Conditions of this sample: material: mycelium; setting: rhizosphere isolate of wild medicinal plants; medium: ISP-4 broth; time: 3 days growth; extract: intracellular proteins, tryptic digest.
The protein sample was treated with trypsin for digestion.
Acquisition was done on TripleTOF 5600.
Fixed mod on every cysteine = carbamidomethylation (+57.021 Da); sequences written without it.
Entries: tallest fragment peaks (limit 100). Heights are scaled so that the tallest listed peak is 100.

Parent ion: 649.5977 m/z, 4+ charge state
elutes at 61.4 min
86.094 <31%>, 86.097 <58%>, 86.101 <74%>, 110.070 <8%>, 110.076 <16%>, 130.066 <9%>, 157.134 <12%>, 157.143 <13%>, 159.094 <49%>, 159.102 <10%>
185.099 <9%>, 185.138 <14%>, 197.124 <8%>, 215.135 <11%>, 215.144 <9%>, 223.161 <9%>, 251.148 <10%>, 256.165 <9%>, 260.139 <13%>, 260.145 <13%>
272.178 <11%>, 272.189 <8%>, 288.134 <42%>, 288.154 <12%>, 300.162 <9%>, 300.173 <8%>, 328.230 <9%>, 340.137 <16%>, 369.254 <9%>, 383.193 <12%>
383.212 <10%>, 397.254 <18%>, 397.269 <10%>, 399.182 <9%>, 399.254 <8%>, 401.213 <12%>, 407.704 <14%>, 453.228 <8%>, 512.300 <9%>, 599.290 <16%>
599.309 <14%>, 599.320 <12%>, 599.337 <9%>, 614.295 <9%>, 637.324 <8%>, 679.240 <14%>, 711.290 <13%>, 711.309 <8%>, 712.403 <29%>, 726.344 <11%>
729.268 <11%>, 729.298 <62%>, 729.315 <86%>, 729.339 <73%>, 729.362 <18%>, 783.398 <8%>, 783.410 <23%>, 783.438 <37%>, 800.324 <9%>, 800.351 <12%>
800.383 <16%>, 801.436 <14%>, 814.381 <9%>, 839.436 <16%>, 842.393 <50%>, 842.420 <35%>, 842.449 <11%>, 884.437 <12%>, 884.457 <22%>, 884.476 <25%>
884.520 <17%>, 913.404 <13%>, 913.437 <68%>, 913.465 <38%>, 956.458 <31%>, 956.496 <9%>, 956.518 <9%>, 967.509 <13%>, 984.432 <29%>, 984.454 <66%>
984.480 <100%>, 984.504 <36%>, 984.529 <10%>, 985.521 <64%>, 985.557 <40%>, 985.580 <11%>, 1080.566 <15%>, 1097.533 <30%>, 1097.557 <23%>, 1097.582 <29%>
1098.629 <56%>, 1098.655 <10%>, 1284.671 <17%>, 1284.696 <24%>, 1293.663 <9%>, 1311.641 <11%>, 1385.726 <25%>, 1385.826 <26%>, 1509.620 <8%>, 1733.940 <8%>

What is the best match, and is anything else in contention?
AQREEDLAALLTWLTTALSDHIK - 0.99

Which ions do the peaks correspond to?
86.097 → imm(L/I)
110.070 → imm(H)
159.094 → imm(W)
256.165 → internal LAA
300.162 → y(5)^2+
383.212 → y(7)-18^2+
397.254 → y(3)
599.320 → y(5)
614.295 → b(5)
711.309 → b(6)-18
712.403 → y(6)
729.315 → b(6)
783.438 → y(7)
842.393 → b(7)
884.476 → y(8)
913.437 → b(8)
967.509 → y(9)-18
984.480 → b(9)
985.521 → y(9)
1097.557 → b(10)
1098.629 → y(10)
1284.696 → y(11)
1293.663 → b(12)-18
1385.726 → y(12)

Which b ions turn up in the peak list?
b5, b6, b7, b8, b9 and b10.

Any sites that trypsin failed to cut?
1: after R3.

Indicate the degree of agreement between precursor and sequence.
The calculated m/z is 649.5999, so the error is -3.4 ppm.

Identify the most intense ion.
It is b(9) at m/z 984.480: the first 9 residues (AQREEDLAA), charge 1+.